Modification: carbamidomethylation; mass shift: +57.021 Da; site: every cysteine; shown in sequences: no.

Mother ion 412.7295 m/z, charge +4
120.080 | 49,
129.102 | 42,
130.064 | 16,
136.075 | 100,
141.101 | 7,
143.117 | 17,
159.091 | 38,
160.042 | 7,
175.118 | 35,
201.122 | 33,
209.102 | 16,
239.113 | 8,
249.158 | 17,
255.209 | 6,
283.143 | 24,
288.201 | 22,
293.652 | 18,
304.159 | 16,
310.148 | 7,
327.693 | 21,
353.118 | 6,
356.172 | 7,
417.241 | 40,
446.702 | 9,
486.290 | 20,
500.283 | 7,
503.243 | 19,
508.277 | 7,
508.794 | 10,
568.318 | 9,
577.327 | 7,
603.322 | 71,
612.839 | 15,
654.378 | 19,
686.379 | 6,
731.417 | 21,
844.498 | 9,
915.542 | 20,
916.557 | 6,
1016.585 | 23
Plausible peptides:
1) IYFAHTALKWIER	99%
Mods: none; Formula: C80H118N20O18; Calculated mass: 1646.8933 Da; Mass error: -2.7 ppm; Intensity explained: 66%; Bond coverage: 11 of 12; Protein match: Pro-epidermal growth factor (EGF, P01133); Protein positions: 526-538; Order not shown by the fragments: I1-Y2
Peaks accounted for:
120.080: immonium F
136.075: immonium Y
159.091: immonium W
175.118: y(1)+
209.102: internal AH
239.113: internal HT
249.158: a(2)+
293.652: y(4)-NH3++
304.159: y(2)+
310.148: internal AHT
356.172: internal FAH
417.241: y(3)+
500.283: y(8)-NH3++
508.794: y(8)++
568.318: y(9)-H2O++
577.327: y(9)++
603.322: y(4)+
612.839: y(10)++
686.379: y(11)++
731.417: y(5)+
844.498: y(6)+
915.542: y(7)+
1016.585: y(8)+

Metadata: The sample originates from Homo sapiens. Recorded for this sample: material: urine; method: MStern blot, Q Exactive, 75 min gradient, DDA. Enzyme: trypsin. Which fragmentation method? HCD.